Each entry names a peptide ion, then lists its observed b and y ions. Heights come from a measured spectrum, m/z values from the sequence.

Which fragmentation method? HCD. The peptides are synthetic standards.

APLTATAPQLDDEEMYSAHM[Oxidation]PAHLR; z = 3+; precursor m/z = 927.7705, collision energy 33
(169.097 | 626) b2+
(175.119 | 421) y1+
(282.181 | 208) b3+
(288.203 | 172) y2+
(383.229 | 325) b4+
(425.262 | 142) y3+
(439.227 | 44) y7++
(454.266 | 159) b5+
(496.299 | 45) y4+
(518.261 | 54) y9++
(555.314 | 120) b6+
(593.352 | 999) y5+
(626.351 | 170) b7+
(665.313 | 30) y11++
(740.387 | 244) y6+
(794.356 | 161) y13++
(851.869 | 156) y14++
(877.446 | 207) y7+
(948.483 | 151) y8+
(965.925 | 64) y16++
(1021.462 | 31) b19++
(1029.954 | 90) y17++
(1035.515 | 285) y9+
(1078.480 | 788) y18++
(1113.999 | 165) y19++
(1164.523 | 127) y20++
(1198.579 | 166) y10+
(1200.041 | 84) y21++
(1250.565 | 81) y22++
(1458.662 | 64) y12+
(1587.704 | 162) y13+
(1702.731 | 64) y14+
(1817.758 | 56) y15+

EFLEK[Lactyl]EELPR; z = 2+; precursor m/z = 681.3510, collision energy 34
(175.119 | 215) y1+
(272.172 | 597) y2+
(277.118 | 430) b2+
(385.256 | 289) y3+
(390.202 | 74) b3+
(422.232 | 71) y6++
(486.753 | 23) y7++
(514.298 | 377) y4+
(519.245 | 18) b4+
(543.295 | 27) y8++
(594.295 | 9) b9++
(643.341 | 762) y5+
(843.457 | 920) y6+
(848.404 | 16) b6+
(972.500 | 999) y7+
(1085.584 | 669) y8+
(1232.652 | 15) y9+

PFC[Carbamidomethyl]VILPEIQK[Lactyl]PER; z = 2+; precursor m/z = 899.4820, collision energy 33
(175.119 | 51) y1+
(245.128 | 106) b2+
(401.214 | 44) y3+
(534.788 | 15) y8++
(591.330 | 7) y9++
(601.330 | 26) y4+
(729.389 | 29) y5+
(842.473 | 58) y6+
(956.491 | 37) b8+
(971.516 | 30) y7+
(1068.568 | 999) y8+
(1181.652 | 365) y9+
(1294.737 | 302) y10+
(1393.805 | 114) y11+

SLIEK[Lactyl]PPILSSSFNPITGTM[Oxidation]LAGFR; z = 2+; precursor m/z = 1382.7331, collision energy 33
(175.119 | 313) y1+
(201.123 | 999) b2+
(314.207 | 861) b3+
(379.209 | 286) y3+
(443.250 | 756) b4+
(450.246 | 190) y4+
(643.366 | 448) b5+
(868.435 | 375) y8+
(969.482 | 208) y9+
(1061.554 | 562) y20++
(1179.619 | 785) y11+
(1293.662 | 242) y12+
(1527.762 | 159) y14+

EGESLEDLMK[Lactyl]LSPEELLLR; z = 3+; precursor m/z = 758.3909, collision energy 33
(175.119 | 104) y1+
(187.071 | 34) b2+
(257.689 | 4) y4++
(288.203 | 48) y2+
(316.114 | 31) b3+
(401.287 | 65) y3+
(403.146 | 10) b4+
(435.258 | 221) y7++
(478.774 | 38) y8++
(514.371 | 101) y4+
(516.230 | 30) b5+
(602.774 | 6) b10++
(643.414 | 172) y5+
(645.273 | 26) b6+
(760.300 | 53) b7+
(772.456 | 155) y6+
(869.509 | 999) y7+
(873.384 | 86) b8+
(956.541 | 639) y8+
(1004.424 | 107) b9+
(1069.625 | 340) y9+
(1204.540 | 43) b10+
(1269.741 | 81) y10+
(1317.624 | 5) b11+
(1400.782 | 17) y11+
(1404.656 | 4) b12+

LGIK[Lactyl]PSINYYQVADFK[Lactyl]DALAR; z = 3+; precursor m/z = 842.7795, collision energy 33
(175.119 | 999) y1+
(246.156 | 70) y2+
(484.313 | 42) b4+
(545.304 | 82) y5+
(745.420 | 68) y6+
(892.489 | 85) y7+
(1007.516 | 130) y8+
(1078.553 | 197) y9+
(1177.621 | 133) y10+
(1178.613 | 65) y19++
(1305.680 | 64) y11+
(1349.710 | 54) b11+

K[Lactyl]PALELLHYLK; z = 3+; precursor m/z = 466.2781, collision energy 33
(147.113 | 478) y1+
(260.197 | 304) y2+
(280.663 | 329) y4++
(298.176 | 211) b2+
(369.213 | 402) b3+
(423.260 | 550) y3+
(482.297 | 289) b4+
(487.787 | 331) b8++
(514.811 | 145) y8++
(550.329 | 213) y9++
(560.319 | 999) y4+
(598.856 | 323) y10++
(611.340 | 410) b5+
(673.403 | 377) y5+
(724.424 | 232) b6+
(786.487 | 427) y6+
(837.508 | 269) b7+
(915.530 | 568) y7+
(1028.614 | 538) y8+
(1099.651 | 379) y9+

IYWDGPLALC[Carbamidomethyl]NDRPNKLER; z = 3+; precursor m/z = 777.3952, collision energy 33
(175.119 | 133) y1+
(277.155 | 119) b2+
(304.162 | 14) y2+
(417.246 | 13) y3+
(456.772 | 59) y7++
(463.234 | 20) b3+
(571.307 | 12) y9++
(651.323 | 86) y10++
(707.865 | 124) y11++
(743.383 | 156) y12++
(756.436 | 46) y6+
(799.925 | 51) y13++
(848.452 | 255) y14++
(876.962 | 999) y15++
(912.537 | 73) y7+
(934.476 | 594) y16++
(1027.516 | 618) y17++
(1109.047 | 126) y18++